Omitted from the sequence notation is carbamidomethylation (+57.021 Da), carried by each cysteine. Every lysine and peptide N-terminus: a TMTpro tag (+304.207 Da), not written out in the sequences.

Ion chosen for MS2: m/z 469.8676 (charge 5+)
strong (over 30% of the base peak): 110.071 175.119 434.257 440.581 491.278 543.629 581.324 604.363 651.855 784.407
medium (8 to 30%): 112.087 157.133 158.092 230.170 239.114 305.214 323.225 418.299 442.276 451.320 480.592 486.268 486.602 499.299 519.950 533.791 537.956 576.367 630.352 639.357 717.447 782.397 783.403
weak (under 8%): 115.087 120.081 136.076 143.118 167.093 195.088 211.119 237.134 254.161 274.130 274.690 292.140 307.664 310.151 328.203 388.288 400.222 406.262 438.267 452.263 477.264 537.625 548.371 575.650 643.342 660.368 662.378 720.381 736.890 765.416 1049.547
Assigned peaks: y1 at 175.119 | y5 at 499.299 | y6²⁺ at 328.203 | y10²⁺ at 533.791 | y12²⁺ at 660.368 | y12³⁺ at 440.581 | y13³⁺ at 486.268 | y14³⁺ at 519.950 | y15³⁺ at 543.629 | y16³⁺ at 581.324 | b1 at 434.257 | b2 at 491.278 | b3 at 604.363 | b4 at 717.447 | y1-NH3 at 158.092 | y10-NH3 at 1049.547 | y12-NH3²⁺ at 651.855 | y13-NH3²⁺ at 720.381 | a1 at 406.262 | a3 at 576.367 | internal TH-CO at 211.119 | internal TH at 239.114 | internal PR at 254.161 | internal ATH-H2O at 292.140 | internal ATH at 310.151 | H immonium at 110.071 | R-NH3 immonium at 112.087 | cleaved tag at 305.214 | y13³⁺ 13C at 486.602
Possible identities: {"EGLLATHPRPGQERPGVAR": "firm, 99%"}
Precursor mass error: -1.4 ppm
Bonds covered: 11 of 18
Protein: Microtubule-associated protein 1S (MAP1S, Q66K74)
Location: 485-503
Taxon: Homo sapiens
Observed mass: 2344.302 Da

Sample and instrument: The biological material was derived from Homo sapiens. The protease used was trypsin. Acquisition details: instrument Orbitrap Exploris 480, fragmentation HCD.